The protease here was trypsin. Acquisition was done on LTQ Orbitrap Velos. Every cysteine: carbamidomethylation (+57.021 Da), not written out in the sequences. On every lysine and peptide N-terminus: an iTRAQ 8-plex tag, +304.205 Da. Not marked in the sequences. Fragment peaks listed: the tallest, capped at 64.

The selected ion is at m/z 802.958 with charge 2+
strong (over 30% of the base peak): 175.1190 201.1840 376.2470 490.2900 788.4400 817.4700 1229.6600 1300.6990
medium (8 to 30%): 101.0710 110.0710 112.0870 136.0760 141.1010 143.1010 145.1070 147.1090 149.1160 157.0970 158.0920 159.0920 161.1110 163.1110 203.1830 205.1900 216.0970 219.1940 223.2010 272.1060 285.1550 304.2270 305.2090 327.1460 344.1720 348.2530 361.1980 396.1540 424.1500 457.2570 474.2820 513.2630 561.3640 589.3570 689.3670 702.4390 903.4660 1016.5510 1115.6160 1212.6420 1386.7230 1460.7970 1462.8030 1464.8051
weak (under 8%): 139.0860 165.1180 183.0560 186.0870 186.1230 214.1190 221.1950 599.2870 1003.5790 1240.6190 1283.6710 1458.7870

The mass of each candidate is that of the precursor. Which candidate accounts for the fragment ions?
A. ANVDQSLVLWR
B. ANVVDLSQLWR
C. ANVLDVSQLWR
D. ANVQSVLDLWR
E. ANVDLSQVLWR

ANVLDVSQLWR (C). Ion types: b and y; matched: 9 for A, 11 for B, 15 for C, 9 for D and 11 for E.

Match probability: 99%
Peak labels: 175.12 [y(1)], 361.20 [y(2)], 474.28 [y(3)], 689.37 [y(5)], 788.44 [y(6)], 903.47 [y(7)], 1016.55 [y(8)], 1115.62 [y(9)], 1229.66 [y(10)], 376.25 [b(1)], 490.29 [b(2)], 589.36 [b(3)], 702.44 [b(4)], 817.47 [b(5)], 1003.58 [b(7)], 158.09 [y(1)-NH3], 344.17 [y(2)-NH3], 457.26 [y(3)-NH3], 1212.64 [y(10)-NH3], 348.25 [a(1)], 561.36 [a(3)], 186.12 [internal-NV-CO], 214.12 [internal-NV], 216.10 [internal-SQ], 101.07 [Q immonium], 112.09 [R-NH3 immonium], 159.09 [W immonium], 305.21 [tag ion]